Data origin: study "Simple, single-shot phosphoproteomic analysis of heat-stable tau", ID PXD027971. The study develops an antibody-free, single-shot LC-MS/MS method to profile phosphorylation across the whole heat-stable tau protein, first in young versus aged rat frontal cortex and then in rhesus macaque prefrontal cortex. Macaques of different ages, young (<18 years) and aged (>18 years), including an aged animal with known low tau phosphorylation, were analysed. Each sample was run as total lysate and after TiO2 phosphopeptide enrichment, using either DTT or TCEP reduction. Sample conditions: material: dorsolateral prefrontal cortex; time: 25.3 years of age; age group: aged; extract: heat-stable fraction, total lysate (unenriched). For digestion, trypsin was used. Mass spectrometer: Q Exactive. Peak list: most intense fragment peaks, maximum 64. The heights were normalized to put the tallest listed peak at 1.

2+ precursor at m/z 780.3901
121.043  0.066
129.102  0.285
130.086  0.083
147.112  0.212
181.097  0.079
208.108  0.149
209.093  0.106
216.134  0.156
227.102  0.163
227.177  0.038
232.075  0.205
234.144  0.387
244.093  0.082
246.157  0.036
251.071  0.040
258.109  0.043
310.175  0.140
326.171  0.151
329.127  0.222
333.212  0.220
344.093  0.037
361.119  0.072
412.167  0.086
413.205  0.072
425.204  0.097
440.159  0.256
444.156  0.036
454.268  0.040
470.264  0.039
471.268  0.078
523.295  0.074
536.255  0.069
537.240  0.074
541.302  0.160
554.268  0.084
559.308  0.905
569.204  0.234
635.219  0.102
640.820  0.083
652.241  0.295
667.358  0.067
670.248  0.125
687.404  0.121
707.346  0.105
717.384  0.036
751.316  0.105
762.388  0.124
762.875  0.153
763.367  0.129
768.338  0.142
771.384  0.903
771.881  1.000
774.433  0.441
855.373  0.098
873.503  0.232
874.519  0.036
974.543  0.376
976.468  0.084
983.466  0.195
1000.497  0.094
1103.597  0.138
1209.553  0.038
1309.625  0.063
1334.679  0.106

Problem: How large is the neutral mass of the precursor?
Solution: Using (m/z − 1.00728) × 2, the mass is 1558.766 Da.

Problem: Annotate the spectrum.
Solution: 147.11 y1, 234.14 y2, 333.21 y3, 559.31 y5, 687.40 y6, 774.43 y7, 873.50 y8, 974.54 y9, 1103.60 y10, 329.13 b3, 129.10 y1-18, 130.09 y1-17, 216.13 y2-18, 541.30 y5-18, 208.11 b2-18, 209.09 b2-17, 440.16 b4-17, 569.20 b5-17, 670.25 b6-17, 768.34 b7-18, 855.37 b8-18, 983.47 b9-18, 1209.55 b11-18, 771.38 precursor-18^2, 771.88 precursor-17^2, 227.10 int PE, 232.08 int CQ, 258.11 int QE, 326.17 int PEV, 361.12 int CQE, 413.21 int PEVS, 454.27 int KPEV

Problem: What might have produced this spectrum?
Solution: QPCQETVSKPEVSK (prob. 0.99)